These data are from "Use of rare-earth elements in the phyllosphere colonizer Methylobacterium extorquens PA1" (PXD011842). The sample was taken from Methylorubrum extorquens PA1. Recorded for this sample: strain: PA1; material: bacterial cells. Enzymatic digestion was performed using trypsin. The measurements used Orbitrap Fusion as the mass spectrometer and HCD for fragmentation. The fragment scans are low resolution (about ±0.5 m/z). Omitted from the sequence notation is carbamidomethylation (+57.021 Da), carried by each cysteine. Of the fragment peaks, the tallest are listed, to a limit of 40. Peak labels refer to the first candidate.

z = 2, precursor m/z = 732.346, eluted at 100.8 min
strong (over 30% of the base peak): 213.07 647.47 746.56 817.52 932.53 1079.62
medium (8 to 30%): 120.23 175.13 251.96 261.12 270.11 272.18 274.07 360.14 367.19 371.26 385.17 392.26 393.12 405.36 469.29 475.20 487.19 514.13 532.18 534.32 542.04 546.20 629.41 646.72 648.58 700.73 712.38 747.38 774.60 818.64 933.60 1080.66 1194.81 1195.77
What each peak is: 175.13 y1 +R; 274.07 y2 +V; 405.36 y3 +M; 534.32 y4 +E; 647.47 y5 +L; 746.56 y6 +V; 817.52 y7 +A; 932.53 y8 +D; 1079.62 y9 +F; 1194.81 y10 +D; 646.72 y11(2+) +P; 270.11 b3 +DGP; 385.17 b4 +D; 532.18 b5 +F; 251.96 b3-H2O; 367.19 b4-H2O; 514.13 b5-H2O; 629.41 y5-H2O or b6-H2O; 120.23 Imm-F; 648.58 y5 M+1; 747.38 y6 M+1; 818.64 y7 M+1; 933.60 y8 M+1; 1080.66 y9 M+1; 1195.77 y10 M+1
Possible identities:
1. DGPDFDAVLEMVR 99%
PTMs: none | Chemical formula: C63H98N16O22S | Matched intensity: 77% | Precursor neutral mass: 1462.677 Da | Order taken from the database: D1-G2